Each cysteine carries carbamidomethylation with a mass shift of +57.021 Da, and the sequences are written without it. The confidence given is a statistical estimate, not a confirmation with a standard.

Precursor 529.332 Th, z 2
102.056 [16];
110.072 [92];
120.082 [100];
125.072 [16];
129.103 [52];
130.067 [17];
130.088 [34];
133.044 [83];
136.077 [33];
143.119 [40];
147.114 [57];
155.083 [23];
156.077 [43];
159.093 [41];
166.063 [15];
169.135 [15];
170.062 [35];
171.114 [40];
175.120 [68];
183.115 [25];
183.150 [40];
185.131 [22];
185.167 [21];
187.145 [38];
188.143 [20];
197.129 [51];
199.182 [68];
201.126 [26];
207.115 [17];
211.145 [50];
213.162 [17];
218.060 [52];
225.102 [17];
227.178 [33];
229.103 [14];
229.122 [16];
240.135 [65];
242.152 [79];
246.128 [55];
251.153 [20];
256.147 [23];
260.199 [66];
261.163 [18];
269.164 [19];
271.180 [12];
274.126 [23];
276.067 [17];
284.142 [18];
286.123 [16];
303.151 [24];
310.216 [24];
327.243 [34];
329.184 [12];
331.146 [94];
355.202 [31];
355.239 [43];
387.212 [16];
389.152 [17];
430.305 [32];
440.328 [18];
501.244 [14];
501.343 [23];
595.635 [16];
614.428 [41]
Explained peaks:
129.103 → y1-H2O
130.088 → y1-NH3
133.044 → imm. C(cam)
143.119 → a2
147.114 → y1
171.114 → b2
242.152 → internal-LAG
260.199 → y2
303.151 → a3
331.146 → b3
355.239 → internal-LLAG
387.212 → internal-CLL
430.305 → y4
501.343 → y5
614.428 → y6
Proposed sequence: LGCLLAGLLK [confident, 99%]
Modifications: only the fixed ones
Chemical formula: C48H88N12O12S
Monoisotopic mass: 1056.6365 Da
From protein: Sodium/glucose cotransporter 4 (CSKR_113533, A0A8T1M823)
Protein positions: 315-324
Neutral mass: 1056.649 Da
Order not fixed by the main ion series: L1-G2, G7-L8

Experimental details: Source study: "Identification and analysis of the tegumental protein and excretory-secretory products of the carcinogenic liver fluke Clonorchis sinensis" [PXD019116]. Species in the dataset: Rattus norvegicus and Clonorchis sinensis. Proteins in urea lysis buffer were acetone precipitated, reduced, alkylated and trypsin digested, then desalted on Strata X SPE. NanoLC (EASY-nLC 1000, C18) coupled to an LTQ Orbitrap Elite, data-dependent top-20 HCD. Protein cleavage by trypsin. The instrument was LTQ Orbitrap Elite.